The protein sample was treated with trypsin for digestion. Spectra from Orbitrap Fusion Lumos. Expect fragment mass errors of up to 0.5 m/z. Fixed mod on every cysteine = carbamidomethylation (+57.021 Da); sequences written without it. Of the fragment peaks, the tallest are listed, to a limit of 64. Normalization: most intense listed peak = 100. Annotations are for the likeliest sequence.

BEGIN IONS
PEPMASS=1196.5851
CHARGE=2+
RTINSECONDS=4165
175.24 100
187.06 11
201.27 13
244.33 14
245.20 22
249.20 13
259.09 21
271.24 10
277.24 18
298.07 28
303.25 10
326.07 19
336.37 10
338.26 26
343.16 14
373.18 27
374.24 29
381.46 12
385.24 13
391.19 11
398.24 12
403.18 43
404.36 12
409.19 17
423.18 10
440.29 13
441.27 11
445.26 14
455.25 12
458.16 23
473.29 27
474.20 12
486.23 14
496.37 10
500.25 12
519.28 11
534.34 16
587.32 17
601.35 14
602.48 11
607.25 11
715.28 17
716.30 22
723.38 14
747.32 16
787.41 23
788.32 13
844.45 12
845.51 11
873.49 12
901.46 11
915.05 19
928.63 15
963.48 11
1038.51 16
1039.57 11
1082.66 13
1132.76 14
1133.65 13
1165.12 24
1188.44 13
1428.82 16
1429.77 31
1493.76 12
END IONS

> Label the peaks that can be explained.
175.24 (y1), 245.20 (b2), 374.24 (b3), 445.26 (a4), 455.25 (b4-H2O), 473.29 (b4), 587.32 (b5), 716.30 (b6), 787.41 (b7 or y7), 844.45 (y8), 1038.51 (y10), 1039.57 (y10 13C)

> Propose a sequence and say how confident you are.
M[+15.9949]PEVNEAIPM[+15.9949]PLGHGALEIGER
Confidence: firm
Other candidates: none found

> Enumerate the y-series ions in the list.
y1, y8 and y10.

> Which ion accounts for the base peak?
The annotation at m/z 175.24 is y1, which stands for the last residue (R), charge 1+.